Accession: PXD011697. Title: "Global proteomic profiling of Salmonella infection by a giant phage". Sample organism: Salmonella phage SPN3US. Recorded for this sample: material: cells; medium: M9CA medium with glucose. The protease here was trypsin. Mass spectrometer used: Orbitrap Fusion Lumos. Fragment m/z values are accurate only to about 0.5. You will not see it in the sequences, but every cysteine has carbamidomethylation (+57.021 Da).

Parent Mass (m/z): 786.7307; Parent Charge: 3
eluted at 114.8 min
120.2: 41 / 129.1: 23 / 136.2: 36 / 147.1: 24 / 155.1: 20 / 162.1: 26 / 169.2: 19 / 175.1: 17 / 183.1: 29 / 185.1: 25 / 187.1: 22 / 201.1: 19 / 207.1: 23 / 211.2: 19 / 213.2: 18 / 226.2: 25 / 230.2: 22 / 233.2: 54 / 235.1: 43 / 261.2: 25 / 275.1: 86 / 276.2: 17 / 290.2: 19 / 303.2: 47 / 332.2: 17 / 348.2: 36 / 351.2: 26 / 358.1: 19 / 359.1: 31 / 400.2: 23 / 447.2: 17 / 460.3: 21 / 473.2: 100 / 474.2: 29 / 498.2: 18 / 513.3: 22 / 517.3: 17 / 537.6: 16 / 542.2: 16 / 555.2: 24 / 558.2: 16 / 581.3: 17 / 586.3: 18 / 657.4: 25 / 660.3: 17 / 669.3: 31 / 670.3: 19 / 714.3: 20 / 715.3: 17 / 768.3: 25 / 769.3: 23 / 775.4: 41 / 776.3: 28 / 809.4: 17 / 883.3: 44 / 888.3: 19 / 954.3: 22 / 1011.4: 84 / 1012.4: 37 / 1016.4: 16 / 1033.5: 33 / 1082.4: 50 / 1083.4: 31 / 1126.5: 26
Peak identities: 120.2 -> Imm-F | 136.2 -> Imm-Y | 147.1 -> y1 | 275.1 -> a2 | 303.2 -> b2 | 351.2 -> y3 | 400.2 -> b3 | 498.2 -> y4 | 513.3 -> b4 | 542.2 -> y11^2 | 555.2 -> y5 | 660.3 -> b5 | 669.3 -> y6 | 768.3 -> y7 | 775.4 -> b6 | 883.3 -> y8 | 888.3 -> b7 | 954.3 -> y9 | 1011.4 -> y10 | 1012.4 -> y10 iso1 | 1016.4 -> b9 | 1033.5 -> b20^2 | 1082.4 -> y11 | 1083.4 -> y11 iso1
Suggested sequence: (+26)-LYPLFDIAGPYAGADVNGFGFK
Estimated confidence: good, 90%
Calculated mass: 2357.1732 Da | Error: -1.2 ppm | Explained intensity: 45% | Bonds covered: 18 of 21 | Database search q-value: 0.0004 | Taxon: Salmonella phage